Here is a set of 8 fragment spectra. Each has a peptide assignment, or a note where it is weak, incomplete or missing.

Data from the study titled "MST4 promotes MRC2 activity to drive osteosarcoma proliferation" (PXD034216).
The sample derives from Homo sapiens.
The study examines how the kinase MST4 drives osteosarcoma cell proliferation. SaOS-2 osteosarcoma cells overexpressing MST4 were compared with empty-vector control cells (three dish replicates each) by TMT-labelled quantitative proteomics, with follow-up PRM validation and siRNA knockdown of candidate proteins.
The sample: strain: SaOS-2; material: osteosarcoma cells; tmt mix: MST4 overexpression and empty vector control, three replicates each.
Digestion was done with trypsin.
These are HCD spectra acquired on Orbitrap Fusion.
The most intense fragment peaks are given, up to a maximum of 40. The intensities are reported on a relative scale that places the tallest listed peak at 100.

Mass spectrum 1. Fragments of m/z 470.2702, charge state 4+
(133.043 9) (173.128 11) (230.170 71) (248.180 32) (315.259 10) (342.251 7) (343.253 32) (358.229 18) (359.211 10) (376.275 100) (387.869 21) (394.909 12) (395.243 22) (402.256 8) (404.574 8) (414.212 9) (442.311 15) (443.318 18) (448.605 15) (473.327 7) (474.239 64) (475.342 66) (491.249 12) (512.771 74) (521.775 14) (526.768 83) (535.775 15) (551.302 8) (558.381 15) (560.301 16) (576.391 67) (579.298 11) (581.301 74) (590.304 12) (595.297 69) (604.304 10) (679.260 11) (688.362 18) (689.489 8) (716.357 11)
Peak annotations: -
Suggested sequence: not identified

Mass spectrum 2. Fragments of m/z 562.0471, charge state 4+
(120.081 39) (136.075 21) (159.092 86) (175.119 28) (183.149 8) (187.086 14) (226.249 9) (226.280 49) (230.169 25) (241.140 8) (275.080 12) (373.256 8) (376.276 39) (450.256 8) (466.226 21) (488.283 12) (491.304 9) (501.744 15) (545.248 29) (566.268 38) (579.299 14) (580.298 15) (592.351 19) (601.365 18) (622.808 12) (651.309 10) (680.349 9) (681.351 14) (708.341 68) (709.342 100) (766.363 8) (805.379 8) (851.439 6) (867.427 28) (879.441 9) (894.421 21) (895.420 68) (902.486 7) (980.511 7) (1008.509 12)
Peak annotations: y1 175.12, y3 373.26, y4 488.28, y5 601.37, y8 902.49, b2++ 241.14, b6++ 466.23, b7++ 501.74, b8++ 566.27, b9++ 622.81, b14++ 879.44, imm Y 136.08, whole tag 230.17
Suggested sequence: [TMT6plex]-GH[Carbamidomethyl]YTEGAELVDSVLDVVR, 0.70

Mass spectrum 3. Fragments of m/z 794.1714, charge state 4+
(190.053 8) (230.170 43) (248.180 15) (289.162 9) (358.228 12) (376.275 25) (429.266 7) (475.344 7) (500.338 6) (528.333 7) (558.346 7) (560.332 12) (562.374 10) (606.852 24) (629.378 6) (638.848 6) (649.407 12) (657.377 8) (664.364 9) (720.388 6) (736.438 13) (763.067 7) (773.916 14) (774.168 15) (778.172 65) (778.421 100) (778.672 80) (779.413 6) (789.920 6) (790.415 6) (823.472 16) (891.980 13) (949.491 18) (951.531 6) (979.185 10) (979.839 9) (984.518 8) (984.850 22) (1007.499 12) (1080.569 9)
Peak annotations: y1 376.28, y2 475.34, y3 562.37, y4 649.41, y5 736.44, y6 823.47, y7 951.53, y8 1080.57, y12++ 891.98, y13++ 949.49, b1 358.23, b2 429.27, b3 528.33, b4 657.38, b7++ 638.85, a3 500.34, a4 629.38, parent-CH4SO++++ 778.17, parent-NH3++++ 789.92, whole tag 230.17, parent-CH4SO++++ M+1 778.42, parent-CH4SO++++ M+2 778.67
Suggested sequence: [TMT6plex]-QAVEM[Oxidation]K[TMT6plex]N[Deamidated]DK[TMT6plex]SEEEQSSSSVK[TMT6plex], 0.98

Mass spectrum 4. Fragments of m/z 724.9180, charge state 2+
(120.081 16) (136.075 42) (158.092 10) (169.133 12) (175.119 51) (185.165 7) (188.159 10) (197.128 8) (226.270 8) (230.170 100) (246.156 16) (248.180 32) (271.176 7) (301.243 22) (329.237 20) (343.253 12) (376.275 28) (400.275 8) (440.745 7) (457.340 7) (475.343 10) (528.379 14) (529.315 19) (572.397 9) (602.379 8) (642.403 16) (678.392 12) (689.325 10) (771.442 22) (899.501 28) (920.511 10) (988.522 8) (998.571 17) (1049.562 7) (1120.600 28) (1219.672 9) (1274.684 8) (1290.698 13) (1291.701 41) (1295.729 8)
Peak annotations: y1 175.12, y5 678.39, y7 920.51, y8 1049.56, y9 1120.60, b1 329.24, b2 400.28, b3 529.32, b4 642.40, b5 771.44, b6 899.50, b7 998.57, y1-NH3 158.09, y2-NH3 271.18, a1 301.24, imm Y 136.08, whole tag 230.17
Suggested sequence: [TMT6plex]-VAQ[Deamidated]LEQVYIR, 0.99

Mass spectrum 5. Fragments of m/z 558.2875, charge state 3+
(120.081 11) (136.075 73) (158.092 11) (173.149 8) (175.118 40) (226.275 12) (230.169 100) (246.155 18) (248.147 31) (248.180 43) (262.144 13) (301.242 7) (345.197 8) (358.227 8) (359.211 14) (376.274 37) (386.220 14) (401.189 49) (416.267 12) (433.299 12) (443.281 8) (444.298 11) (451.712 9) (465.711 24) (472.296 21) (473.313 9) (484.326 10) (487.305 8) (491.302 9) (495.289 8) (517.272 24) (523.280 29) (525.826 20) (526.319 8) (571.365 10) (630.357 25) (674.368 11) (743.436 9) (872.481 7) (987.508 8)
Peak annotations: y1 175.12, y2 246.16, y5 517.27, y6 630.36, y7 743.44, y8 872.48, y9 987.51, b2 386.22, b3 523.28, b3++ 262.14, b5++ 401.19, b6++ 465.71, y1-NH3 158.09, a2 358.23, a3 495.29, imm Y 136.08, whole tag 230.17
Suggested sequence: [TMT6plex]-S[Dehydrated]SHYDELLAAEAR, 0.50; else [TMT6plex]-SS[Dehydrated]HYDELLAAEAR, 0.40

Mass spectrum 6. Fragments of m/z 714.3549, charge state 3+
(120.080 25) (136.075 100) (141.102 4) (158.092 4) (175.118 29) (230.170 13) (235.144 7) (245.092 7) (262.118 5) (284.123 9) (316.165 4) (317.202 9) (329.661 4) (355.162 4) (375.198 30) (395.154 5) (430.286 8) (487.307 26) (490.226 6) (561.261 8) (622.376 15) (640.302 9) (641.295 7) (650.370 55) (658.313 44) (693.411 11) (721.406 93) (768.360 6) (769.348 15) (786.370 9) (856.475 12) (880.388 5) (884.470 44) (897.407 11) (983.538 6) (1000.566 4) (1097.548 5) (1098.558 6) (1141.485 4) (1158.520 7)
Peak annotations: y1 175.12, y3 375.20, y4 490.23, y5 561.26, y6 658.31, y6++ 329.66, y7 786.37, y8 897.41, y10 1158.52, b1 317.20, b2 430.29, b3 487.31, b4 650.37, b5 721.41, b6 884.47, b7 983.54, y1-NH3 158.09, y6-H2O 640.30, y7-H2O 768.36, y7-NH3 769.35, y10-NH3 1141.49, a4 622.38, a5 693.41, a6 856.48, internal-NF 262.12, internal-PAD 284.12, internal-PADA 355.16, imm F 120.08, imm Y 136.08, whole tag 230.17
Suggested sequence: [TMT6plex]-SLGYAYVNFQ[Ammonia-loss]QPADAER, 0.60; else [TMT6plex]-SLGYAYVN[Ammonia-loss]FQQPADAER, 0.10

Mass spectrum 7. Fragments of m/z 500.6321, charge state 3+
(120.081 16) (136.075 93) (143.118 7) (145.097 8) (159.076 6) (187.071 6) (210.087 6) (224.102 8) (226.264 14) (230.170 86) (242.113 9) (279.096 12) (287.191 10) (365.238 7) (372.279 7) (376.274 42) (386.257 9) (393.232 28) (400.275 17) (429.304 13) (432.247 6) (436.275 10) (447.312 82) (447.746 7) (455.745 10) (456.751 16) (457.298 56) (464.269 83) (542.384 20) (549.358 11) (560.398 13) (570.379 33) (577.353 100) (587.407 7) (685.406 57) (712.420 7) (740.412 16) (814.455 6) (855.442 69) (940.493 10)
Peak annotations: y1 376.27, y2 447.31, y3 560.40, b1 287.19, b2 400.28, b3 457.30, b4 570.38, b5 685.41, b6 814.46, b8 940.49, y3-H2O 542.38, y7-H2O++ 456.75, a2 372.28, a3 429.30, whole tag 230.17
Suggested sequence: [TMT6plex]-GLGLDES[Dehydrated]GLAK[TMT6plex], 0.80; else [TMT6plex]-GLGLDE[Dehydrated]SGLAK[TMT6plex], 0.05

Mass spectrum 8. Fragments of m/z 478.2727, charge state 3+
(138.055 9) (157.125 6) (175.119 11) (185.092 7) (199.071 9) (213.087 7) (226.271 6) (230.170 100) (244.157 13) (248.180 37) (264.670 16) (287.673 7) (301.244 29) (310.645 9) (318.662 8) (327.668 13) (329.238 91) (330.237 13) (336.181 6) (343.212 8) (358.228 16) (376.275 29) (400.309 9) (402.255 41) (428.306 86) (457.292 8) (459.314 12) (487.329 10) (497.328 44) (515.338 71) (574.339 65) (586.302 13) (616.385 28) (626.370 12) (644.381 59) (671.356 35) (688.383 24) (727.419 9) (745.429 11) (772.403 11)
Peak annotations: y1 376.28, y2 459.31, y3 574.34, y3++ 287.67, y4 688.38, b1 329.24, b2 428.31, b3 515.34, b4 644.38, b5 745.43, y4-NH3 671.36, y4-NH3++ 336.18, y5-NH3 772.40, b3-H2O 497.33, b4-H2O 626.37, b5-H2O 727.42, a1 301.24, a2 400.31, a4 616.39, internal-DT[Dehydrated] 199.07, whole tag 230.17
Suggested sequence: [TMT6plex]-VVSETNDT[Dehydrated]K[TMT6plex], 0.85